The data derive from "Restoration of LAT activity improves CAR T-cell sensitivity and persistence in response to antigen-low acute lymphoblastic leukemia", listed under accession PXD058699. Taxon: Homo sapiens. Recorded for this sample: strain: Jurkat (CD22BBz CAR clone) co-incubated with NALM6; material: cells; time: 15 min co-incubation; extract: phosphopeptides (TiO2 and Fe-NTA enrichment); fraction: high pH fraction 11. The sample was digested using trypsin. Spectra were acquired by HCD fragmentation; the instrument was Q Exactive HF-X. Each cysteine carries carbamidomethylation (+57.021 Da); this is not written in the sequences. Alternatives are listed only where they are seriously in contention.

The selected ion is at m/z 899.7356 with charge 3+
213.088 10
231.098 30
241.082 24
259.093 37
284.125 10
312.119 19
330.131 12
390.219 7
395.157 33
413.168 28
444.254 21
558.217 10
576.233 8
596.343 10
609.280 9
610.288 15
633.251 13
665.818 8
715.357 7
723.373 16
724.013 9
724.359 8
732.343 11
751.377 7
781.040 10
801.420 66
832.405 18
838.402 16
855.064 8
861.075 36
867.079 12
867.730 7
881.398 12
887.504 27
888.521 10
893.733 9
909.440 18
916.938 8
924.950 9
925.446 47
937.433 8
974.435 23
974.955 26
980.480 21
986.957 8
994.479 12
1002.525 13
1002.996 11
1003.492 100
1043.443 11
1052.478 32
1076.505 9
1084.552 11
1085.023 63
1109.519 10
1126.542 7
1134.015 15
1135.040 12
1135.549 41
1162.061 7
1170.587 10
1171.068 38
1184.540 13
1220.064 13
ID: EEATYGVWAER[+6.0201]DS[+79.9663]DDER[+6.0201]PSFGGK[+4.0251], 90%
Mods: a heavy SILAC label on R11, phosphorylation on S13, a heavy SILAC label on R17 and a SILAC label on K23 | Elemental formula: C99[13C]12H158[2H]4N31O45P | Calculated monoisotopic mass: 2696.1732 Da | Precursor mass error: +4.3 ppm | Share of listed intensity explained: 57% | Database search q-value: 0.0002 | Taxon: Homo sapiens | Order not fixed by the main ion series: G6-V7, A9-D14, E16-R17, P18-K23
Peak labels: {"y18-H3PO4++": 1003.492, "y19-H3PO4++": 1085.023, "y16-H3PO4++": 925.446, "y20-H3PO4++": 1135.549, "y21-H3PO4++": 1171.068, "b2": 259.093, "y18++": 1052.478, "a2": 231.098, "b4-H2O": 413.168, "y8": 887.504, "b2-H2O": 241.082, "y16++": 974.435, "y8++": 444.254, "b3-H2O": 312.119, "y15-H3PO4++": 832.405, "y19++": 1134.015, "y9": 1002.525, "y21++": 1220.064, "y20++": 1184.540, "b6-H2O": 633.251, "precursor-H3PO4+++": 867.079, "b3": 330.131, "y15++": 881.398, "y6": 596.343, "precursor-H2O+++": 893.733, "b5-H2O": 576.233}